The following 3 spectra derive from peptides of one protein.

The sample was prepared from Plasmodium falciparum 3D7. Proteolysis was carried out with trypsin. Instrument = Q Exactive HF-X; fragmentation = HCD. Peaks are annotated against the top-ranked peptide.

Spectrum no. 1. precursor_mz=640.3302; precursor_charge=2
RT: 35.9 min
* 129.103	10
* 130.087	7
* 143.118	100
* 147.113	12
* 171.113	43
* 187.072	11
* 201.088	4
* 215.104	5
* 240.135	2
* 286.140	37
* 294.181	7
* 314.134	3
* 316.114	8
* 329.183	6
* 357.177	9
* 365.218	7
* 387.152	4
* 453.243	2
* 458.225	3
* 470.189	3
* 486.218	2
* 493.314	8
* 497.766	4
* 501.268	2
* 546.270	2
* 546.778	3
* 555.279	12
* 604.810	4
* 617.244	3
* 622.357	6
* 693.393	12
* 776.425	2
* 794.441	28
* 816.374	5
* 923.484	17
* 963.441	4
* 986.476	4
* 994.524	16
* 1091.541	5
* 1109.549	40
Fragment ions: y1-H2O (129.103), y1-NH3 (130.087), a2 (143.118), y1 (147.113), b2 (171.113), int(DA) (187.072), int(AE) (201.088), int(VD) (215.104), b3 (286.140), y2 (294.181), int(DAE) (316.114), a4 (329.183), b4 (357.177), y3 (365.218), y8-H2O^2 (453.243), b9^2 (458.225), b5 (486.218), y4 (493.314), y9^2 (497.766), y10-H2O^2 (546.270), y10^2 (555.279), y11^2 (604.810), y5 (622.357), y6 (693.393), y7-H2O (776.425), y7 (794.441), y8 (923.484), b10 (986.476), y9 (994.524), y10-H2O (1091.541), y10 (1109.549)
Proposed peptide: AVDAETAEKAFK
Probability correct: 0.99

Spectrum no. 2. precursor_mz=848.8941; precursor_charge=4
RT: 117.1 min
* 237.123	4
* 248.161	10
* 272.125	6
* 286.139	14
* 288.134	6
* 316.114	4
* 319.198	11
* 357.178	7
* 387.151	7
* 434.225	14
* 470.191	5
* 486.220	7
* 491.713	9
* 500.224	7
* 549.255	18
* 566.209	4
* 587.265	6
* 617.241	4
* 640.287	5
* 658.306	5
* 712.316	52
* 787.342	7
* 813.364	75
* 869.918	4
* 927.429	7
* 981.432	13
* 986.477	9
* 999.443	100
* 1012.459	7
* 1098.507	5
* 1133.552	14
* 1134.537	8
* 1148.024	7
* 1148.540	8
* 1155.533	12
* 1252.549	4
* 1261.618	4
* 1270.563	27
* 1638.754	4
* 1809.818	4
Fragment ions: y2 (248.161), int(GVD) (272.125), b3 (286.139), int(WT) (288.134), int(DAE) (316.114), y3 (319.198), b4 (357.178), y4 (434.225), b5 (486.220), y8-NH3^2 (491.713), y8^2 (500.224), y5 (549.255), b6 (587.265), b7-H2O (640.287), b7 (658.306), y6 (712.316), b8 (787.342), y7 (813.364), y8-H2O (981.432), b10 (986.477), y8 (999.443), b19^2 (1012.459), y9 (1098.507), b11 (1133.552), b22^2 (1148.024), y10 (1155.533), y11-H2O (1252.549), y11 (1270.563)
Proposed peptide: AVDAETAEKAFKQYANDNGVDGVWTYDDATK
Probability correct: 0.99

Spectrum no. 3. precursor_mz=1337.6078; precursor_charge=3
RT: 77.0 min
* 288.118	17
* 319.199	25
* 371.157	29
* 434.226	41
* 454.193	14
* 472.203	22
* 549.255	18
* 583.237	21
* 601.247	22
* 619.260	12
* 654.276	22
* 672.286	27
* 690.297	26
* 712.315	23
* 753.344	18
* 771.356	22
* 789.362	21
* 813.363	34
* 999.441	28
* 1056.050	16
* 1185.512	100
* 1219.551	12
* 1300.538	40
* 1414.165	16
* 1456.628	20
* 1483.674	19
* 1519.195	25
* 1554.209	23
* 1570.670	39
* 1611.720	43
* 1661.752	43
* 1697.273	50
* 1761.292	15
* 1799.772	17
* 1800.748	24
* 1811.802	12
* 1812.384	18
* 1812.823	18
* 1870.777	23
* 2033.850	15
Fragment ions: b3 (288.118), y3 (319.199), b4-H2O (371.157), y4 (434.226), b5-H2O (472.203), y5 (549.255), b6-H2O (601.247), b6 (619.260), b7-H2O (672.286), b7 (690.297), y6 (712.315), b8-H2O (771.356), b8 (789.362), y7 (813.363), y8 (999.441), y10 (1185.512), y11 (1300.538), y13 (1456.628), y28^2 (1554.209), y14 (1570.670), y29^2 (1611.720), y32^2 (1761.292), y33^2 (1811.802), y17 (1870.777), y18 (2033.850)
Proposed peptide: GETTTEAVDAATAEKVFKQYANDNGVDGEWTYDDATK
Probability correct: 0.99

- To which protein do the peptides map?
  Immunoglobulin G-binding protein G (spg, P06654, Streptococcus sp.).

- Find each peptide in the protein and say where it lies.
  GETTTEAVDAATAEKVFKQYANDNGVDGEWTYDDATK (240-276), AVDAETAEKAFK (316-327), AVDAETAEKAFKQYANDNGVDGVWTYDDATK (316-346).

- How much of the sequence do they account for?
  Together they cover 68 out of 448 residues (15%).